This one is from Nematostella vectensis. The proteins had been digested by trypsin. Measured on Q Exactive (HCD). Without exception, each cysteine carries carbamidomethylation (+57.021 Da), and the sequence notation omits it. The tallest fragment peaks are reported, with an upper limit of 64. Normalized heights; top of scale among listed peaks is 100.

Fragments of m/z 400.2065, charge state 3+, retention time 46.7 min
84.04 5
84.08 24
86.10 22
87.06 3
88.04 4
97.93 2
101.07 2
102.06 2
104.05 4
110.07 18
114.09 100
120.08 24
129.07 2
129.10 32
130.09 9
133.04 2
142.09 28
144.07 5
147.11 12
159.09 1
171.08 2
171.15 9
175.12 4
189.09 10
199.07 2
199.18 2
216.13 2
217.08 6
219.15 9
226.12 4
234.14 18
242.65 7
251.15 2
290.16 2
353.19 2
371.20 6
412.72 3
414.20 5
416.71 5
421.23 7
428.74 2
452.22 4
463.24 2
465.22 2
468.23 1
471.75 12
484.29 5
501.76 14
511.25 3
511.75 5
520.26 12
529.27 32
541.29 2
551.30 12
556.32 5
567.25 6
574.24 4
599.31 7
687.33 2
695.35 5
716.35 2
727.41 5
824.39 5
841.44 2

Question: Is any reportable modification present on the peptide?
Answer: Yes, the peptide bears acetylation on the N-terminus.

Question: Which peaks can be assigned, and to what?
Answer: 147.11 y(1) +K; 234.14 y(2) +S; 371.20 y(3) +H; 484.29 y(4) +L; 242.65 y(4)²⁺; 599.31 y(5) +D; 727.41 y(6) +K; 421.23 y(7)²⁺ +N; 471.75 y(8)²⁺ +T; 529.27 y(9)²⁺ +D; 142.09 b(1) +[+42.0106]-V; 129.10 y(1)-H2O; 130.09 y(1)-NH3; 216.13 y(2)-H2O; 353.19 y(3)-H2O; 412.72 y(7)-NH3²⁺; 463.24 y(8)-NH3²⁺; 520.26 y(9)-H2O²⁺; 114.09 a(1); 189.09 internal DT-CO; 199.07 internal DT-H2O; 217.08 internal DT; 251.15 internal LH; 84.08 imm K-NH3; 86.10 imm L/I; 87.06 imm N; 88.04 imm D; 110.07 imm H

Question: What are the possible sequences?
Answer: {"[+42.0106]-VDTNKDLHSK": "99%"}

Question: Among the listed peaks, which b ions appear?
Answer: b1.